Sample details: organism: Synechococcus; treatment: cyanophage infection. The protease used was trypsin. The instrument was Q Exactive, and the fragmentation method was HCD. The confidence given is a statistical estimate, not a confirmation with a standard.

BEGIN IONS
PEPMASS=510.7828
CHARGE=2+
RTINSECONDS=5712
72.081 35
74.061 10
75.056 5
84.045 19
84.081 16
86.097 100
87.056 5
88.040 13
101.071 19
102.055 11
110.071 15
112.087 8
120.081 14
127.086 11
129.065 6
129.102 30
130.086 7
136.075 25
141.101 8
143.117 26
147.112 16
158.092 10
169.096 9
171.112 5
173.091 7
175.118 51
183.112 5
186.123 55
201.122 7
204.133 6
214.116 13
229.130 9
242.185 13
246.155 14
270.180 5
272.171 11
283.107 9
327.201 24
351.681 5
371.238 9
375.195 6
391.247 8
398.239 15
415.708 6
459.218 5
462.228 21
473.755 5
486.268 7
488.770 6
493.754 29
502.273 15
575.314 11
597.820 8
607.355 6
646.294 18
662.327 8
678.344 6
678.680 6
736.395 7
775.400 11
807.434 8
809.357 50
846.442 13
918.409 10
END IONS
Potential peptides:
* (+57.02)-RAEFTLAR | 0.70
Explained peaks: 74.06: Imm-T, 84.05: Imm-E-H2O, 86.10: Imm-L/I, 102.06: Imm-E, 112.09: Imm-R-NH3, 120.08: Imm-F, 158.09: y1-NH3+, 175.12: y1+, 229.13: y2-NH3+, 246.16: y2+, 502.27: prec-NH3++, 607.36: y5+, 662.33: b5+, 736.40: y6+, 775.40: b6+, 807.43: y7+, 846.44: b7+